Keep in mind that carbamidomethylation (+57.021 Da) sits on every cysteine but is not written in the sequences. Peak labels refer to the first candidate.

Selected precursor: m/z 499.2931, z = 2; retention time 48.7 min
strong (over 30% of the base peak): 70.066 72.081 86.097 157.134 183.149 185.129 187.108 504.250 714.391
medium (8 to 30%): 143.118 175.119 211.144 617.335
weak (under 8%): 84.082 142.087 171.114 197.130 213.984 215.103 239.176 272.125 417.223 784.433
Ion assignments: 70.07 imm. P; 72.08 imm. V; 86.10 imm. L/I; 143.12 internal AV-CO; 157.13 a2; 171.11 internal AV; 175.12 y1; 183.15 internal PL-CO; 185.13 b2; 197.13 internal VP; 211.14 internal PL; 417.22 y4; 504.25 y5; 617.34 y6; 714.39 y7
Shortlist:
#1 IAVPLSGNAR (prob. 99%)
Modifications: none | Calculated mass: 996.5716 Da | Precursor neutral mass: 996.572 Da | Order not fixed by the main ion series: I1-A2, G7-A9

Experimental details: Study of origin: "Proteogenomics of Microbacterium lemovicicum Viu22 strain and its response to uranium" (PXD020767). In terms of species, the sample is from Microbacterium sp. LEw-1055. Conditions of this sample: strain: Viu22. Cleaved with trypsin. For these measurements the instrument was Q Exactive HF.